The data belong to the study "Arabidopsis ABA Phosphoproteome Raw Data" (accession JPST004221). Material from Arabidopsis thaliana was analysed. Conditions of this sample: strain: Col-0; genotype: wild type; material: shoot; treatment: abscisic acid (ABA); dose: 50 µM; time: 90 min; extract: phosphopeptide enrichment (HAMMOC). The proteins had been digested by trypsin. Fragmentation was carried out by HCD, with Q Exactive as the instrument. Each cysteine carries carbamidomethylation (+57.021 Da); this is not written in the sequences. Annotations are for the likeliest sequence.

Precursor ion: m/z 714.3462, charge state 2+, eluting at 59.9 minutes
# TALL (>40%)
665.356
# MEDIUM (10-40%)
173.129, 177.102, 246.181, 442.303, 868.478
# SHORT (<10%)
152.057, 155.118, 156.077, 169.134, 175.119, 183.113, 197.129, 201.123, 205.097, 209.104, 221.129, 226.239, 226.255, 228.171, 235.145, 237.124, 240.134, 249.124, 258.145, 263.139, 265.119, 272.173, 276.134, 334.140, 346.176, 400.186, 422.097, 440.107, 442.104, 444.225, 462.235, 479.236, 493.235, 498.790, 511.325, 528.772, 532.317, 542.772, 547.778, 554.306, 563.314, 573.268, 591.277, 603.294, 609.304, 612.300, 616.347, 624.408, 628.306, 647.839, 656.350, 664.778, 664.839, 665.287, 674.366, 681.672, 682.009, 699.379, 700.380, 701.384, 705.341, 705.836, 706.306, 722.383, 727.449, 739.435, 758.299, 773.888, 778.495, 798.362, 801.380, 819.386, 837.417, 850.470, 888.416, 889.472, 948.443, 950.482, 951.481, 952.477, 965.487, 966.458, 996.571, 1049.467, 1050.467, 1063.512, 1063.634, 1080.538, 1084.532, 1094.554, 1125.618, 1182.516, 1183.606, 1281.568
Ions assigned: {"p-H3PO4++": 665.356, "y4": 442.303, "y8-H3PO4": 868.478, "y2": 246.181, "a2": 177.102, "b2": 205.097, "EK-H2O internal": 240.134, "b10-H3PO4": 1084.532, "y7-H3PO4": 739.435, "b11-H3PO4": 1183.606, "y9-H3PO4": 996.571, "b6": 706.306, "b8-H3PO4": 888.416, "y9++": 547.778, "y7": 837.417, "y6-H3PO4": 624.408, "b5": 591.277, "y10-H3PO4++": 563.314, "y8": 966.458, "y9-H3PO4++": 498.790, "p-NH3++": 705.836, "b9-H3PO4++": 493.235, "p-H2O++": 705.341, "b7": 819.386, "y8-H2O": 948.443, "y5": 609.304, "y6": 722.383, "b3": 334.140, "b11": 1281.568, "y9": 1094.554, "y5-H3PO4": 511.325, "b10": 1182.516, "y10-H2O++": 603.294, "y10-H3PO4": 1125.618, "EK internal": 258.145, "b10-H3PO4++": 542.772, "y10++": 612.300, "y2-H2O": 228.171, "PV internal": 197.129, "b5-H2O": 573.268, "PV-CO internal": 169.134, "b4": 462.235, "b7-H2O": 801.380, "b4-H2O": 444.225}
Best candidate: GFEKEDLS[+79.9663]PVVK, very strong, 99%
PTMs: phosphorylation on S8
Calculated monoisotopic mass: 1426.6745 Da
Mass error: +2.3 ppm
Stretches of unproven order: G1-F2, P9-V10